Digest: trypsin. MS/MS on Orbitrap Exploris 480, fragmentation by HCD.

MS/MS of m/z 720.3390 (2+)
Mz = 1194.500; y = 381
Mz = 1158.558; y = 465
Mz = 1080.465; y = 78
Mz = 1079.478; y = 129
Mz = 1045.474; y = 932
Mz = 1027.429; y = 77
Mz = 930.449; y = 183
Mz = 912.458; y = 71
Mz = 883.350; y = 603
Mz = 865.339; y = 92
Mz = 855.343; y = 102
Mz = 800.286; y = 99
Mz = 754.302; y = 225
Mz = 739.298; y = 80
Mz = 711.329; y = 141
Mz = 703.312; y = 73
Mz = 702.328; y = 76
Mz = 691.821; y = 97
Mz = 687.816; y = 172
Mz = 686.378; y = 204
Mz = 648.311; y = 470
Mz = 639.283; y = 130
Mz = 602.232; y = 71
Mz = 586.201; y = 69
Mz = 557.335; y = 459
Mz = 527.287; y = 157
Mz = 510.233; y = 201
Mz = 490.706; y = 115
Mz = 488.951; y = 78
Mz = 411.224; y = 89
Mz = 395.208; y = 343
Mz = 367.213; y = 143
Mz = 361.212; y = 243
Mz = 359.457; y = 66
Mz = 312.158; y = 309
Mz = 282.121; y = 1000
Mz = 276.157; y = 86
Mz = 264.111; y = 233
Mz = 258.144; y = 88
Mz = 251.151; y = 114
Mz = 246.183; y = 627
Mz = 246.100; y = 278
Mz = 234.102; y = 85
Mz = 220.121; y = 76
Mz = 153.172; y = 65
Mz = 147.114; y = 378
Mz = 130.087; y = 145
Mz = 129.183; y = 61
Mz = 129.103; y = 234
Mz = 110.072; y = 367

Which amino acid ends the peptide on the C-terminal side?
Residue: lysine (K).

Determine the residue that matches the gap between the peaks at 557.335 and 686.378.
The gap equals 129.043 and corresponds to glutamate (E), which has a residue mass of 129.043.

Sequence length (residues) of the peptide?
The peptide has 13 residues.

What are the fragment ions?
  147.114 y1
  246.183 y2
  361.212 y3
  557.335 y5
  686.378 y6
  930.449 y8
  1045.474 y9
  1158.558 y10
  648.311 y11^2
  691.821 y12^2
  282.121 b3
  395.208 b4
  510.233 b5
  639.283 b6
  754.302 b7
  883.350 b8
  490.706 b9^2
  1079.478 b10
  1194.500 b11
  129.103 y1-H2O
  130.087 y1-NH3
  264.111 b3-H2O
  865.339 b8-H2O
  367.213 a4
  711.329 precursor-H2O^2
  251.151 internal-HI
  312.158 internal-PVD
  411.224 internal-PVDV
  110.072 imm. H

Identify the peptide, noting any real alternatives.
- GSHIDEDEPVDVK (near certain)

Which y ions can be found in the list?
y1, y2, y3, y5, y6, y8, y9, y10, y11 and y12.